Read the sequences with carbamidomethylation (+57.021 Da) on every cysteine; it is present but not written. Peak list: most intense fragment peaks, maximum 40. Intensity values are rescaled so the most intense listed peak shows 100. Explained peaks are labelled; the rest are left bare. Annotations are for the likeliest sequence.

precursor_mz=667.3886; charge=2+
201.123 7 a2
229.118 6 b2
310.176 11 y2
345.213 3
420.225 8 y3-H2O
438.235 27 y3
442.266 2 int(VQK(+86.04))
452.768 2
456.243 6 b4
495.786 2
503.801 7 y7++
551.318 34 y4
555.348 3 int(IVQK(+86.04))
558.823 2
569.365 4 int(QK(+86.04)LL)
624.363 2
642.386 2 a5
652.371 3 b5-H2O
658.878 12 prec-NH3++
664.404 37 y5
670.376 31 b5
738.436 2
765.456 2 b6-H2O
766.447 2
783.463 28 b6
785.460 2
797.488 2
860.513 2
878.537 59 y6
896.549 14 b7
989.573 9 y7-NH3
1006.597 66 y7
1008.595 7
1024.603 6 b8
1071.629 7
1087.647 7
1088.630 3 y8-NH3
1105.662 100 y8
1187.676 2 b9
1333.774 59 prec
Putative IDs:
#1 DIVQK(+86.04)LLQYK: good
Calculated monoisotopic mass: 1332.7653 Da
Precursor mass error: -2.0 ppm
Intensity explained: 93%
Source protein: Scaffold protein ILK (Ilk, O55222)
Protein positions: 81-90
Protein's organism: Mus musculus
Precursor neutral mass: 1332.763 Da
Order not shown by the fragments: D1-I2

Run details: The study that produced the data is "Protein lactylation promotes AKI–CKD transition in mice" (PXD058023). The specimen is from Mus musculus. The sample: material: kidney. Digestion enzyme: trypsin. The instrument in this experiment was timsTOF Pro. Fragment m/z values are singly charged equivalents where a charge could be assigned, and as recorded otherwise.